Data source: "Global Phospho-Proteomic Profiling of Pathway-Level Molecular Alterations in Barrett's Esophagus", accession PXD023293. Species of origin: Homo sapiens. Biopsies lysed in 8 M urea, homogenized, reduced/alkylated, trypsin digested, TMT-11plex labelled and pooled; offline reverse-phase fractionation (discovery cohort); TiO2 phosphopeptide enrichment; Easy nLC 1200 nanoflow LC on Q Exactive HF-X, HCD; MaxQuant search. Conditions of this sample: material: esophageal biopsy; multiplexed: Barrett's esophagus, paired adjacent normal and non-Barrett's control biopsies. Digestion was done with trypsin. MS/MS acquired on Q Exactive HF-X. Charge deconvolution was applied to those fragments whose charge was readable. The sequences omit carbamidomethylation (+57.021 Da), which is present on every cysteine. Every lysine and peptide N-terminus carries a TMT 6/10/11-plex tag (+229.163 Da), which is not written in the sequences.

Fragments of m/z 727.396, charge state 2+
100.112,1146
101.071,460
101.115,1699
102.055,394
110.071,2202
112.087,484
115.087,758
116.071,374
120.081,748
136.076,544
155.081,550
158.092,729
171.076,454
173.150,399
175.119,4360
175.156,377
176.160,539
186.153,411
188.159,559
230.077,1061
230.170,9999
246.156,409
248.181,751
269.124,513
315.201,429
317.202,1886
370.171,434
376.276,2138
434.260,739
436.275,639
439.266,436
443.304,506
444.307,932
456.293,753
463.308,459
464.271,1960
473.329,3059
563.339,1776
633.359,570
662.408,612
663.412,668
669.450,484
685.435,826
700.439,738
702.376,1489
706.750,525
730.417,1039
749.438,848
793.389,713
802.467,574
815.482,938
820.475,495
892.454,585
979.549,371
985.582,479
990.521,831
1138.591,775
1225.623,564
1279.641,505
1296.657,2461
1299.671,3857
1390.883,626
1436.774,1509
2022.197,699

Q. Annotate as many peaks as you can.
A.
y1 175.119
y10 990.521
b1 317.202
b2 464.271
b3 563.339
b4 662.408
b5 749.438
b6 820.475
y1-NH3 158.092
b6-H2O 802.467
a2 436.275
imm. E 102.055
imm. R-NH3 112.087
imm. F 120.081
cleaved tag 230.170

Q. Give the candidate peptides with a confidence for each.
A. SFVVSAASATER (prob. 0.99)

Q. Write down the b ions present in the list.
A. b1, b2, b3, b4, b5 and b6.